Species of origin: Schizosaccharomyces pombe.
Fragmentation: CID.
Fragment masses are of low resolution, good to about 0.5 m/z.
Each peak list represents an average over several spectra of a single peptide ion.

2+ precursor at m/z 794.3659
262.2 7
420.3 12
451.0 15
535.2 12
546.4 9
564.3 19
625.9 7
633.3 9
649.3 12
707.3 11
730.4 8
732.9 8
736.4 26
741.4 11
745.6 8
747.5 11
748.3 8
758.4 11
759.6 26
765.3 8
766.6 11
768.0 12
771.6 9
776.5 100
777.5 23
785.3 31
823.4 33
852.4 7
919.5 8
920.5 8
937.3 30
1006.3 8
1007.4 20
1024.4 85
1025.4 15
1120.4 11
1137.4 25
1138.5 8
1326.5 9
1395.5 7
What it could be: {"SSYLLSNSSNDSASR": "almost certain, 99%"}
Modifications: none | Elemental formula: C63H102N20O28 | Calculated mass: 1586.7172 Da | Share of listed intensity explained: 65% | Bonds covered: 11 of 14 | Species: Schizosaccharomyces pombe | Order not fixed by the main ion series: S12-A13, S14-R15
Labelled peaks: 1024.4 -> y10, 823.4 -> y8, 785.3 -> precursor-H2O^2, 937.3 -> y9, 736.4 -> y7, 1137.4 -> y11, 1007.4 -> y10-NH3, 564.3 -> b5, 1025.4 -> y10 13C, 451.0 -> b4, 535.2 -> y5, 649.3 -> y6, 420.3 -> y4, 1120.4 -> y11-NH3, 707.3 -> y13^2, 747.5 -> b7-H2O, 633.3 -> b6-H2O, 546.4 -> b5-H2O, 1326.5 -> b13, 1138.5 -> y11 13C, 765.3 -> b7, 920.5 -> y9-NH3, 919.5 -> y9-H2O, 1006.3 -> y10-H2O, 625.9 -> y12^2, 852.4 -> b8, 262.2 -> y2